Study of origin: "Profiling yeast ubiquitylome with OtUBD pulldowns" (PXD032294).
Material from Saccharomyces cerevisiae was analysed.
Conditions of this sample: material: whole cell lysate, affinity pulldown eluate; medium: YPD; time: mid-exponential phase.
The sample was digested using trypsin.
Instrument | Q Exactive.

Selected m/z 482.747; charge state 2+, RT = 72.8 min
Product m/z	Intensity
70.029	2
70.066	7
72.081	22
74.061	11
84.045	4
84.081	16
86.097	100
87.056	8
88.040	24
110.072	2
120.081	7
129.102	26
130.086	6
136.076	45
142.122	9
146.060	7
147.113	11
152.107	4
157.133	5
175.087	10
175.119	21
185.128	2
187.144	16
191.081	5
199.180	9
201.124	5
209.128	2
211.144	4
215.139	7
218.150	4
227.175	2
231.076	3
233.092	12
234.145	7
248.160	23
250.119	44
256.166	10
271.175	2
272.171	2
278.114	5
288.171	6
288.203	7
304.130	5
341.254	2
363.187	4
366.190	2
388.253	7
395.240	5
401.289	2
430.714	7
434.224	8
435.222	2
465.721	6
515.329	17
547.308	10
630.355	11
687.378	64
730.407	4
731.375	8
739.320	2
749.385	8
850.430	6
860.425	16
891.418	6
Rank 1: NYGDNLLR
Certainty: 99%
Molecular formula: C41H65N13O14
Calculated monoisotopic mass: 963.4774 Da
Share of listed intensity explained: 50%
Bonds covered: 6 of 7
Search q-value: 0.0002
Organism: Saccharomyces cerevisiae
Observed mass: 963.479 Da
Order not shown by the fragments: N1-Y2
Annotation:
imm L/I	86.097
a1	87.056
imm D	88.040
imm Y	136.076
y1	175.119
int LL-28	199.180
int LL	227.175
a2	250.119
y2-17	271.175
b2	278.114
y2	288.203
y3	401.289
y4	515.329
y5	630.355
y6	687.378